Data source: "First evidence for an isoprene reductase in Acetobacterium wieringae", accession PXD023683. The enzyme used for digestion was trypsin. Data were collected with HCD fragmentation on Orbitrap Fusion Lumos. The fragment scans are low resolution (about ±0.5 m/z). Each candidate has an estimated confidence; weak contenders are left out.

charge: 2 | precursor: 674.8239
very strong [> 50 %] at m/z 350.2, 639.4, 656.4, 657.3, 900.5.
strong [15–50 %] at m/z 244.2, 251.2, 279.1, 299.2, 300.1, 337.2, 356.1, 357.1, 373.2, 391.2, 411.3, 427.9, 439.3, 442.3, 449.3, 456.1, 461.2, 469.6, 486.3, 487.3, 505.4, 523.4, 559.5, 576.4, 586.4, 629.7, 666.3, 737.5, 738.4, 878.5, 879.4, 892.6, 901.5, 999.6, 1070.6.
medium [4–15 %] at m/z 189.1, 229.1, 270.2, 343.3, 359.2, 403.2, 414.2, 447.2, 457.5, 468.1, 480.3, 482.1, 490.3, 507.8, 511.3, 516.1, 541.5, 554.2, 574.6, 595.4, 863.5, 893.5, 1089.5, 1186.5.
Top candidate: YDAVYFENLSK 0.95
Molecular formula: C63H89N13O20; Theoretical neutral mass: 1347.6347 Da; Error: -1.1 ppm; Share of listed intensity explained: 23%; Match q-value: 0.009; Residues whose order the peaks leave open: Y1-D2, F6-E7, N8-K11
Assigned peaks:
461.2  y4
737.5  y6
900.5  y7
999.6  y8
1070.6  y9
279.1  b2
350.2  b3
449.3  b4
251.2  a2
901.5  y7 iso1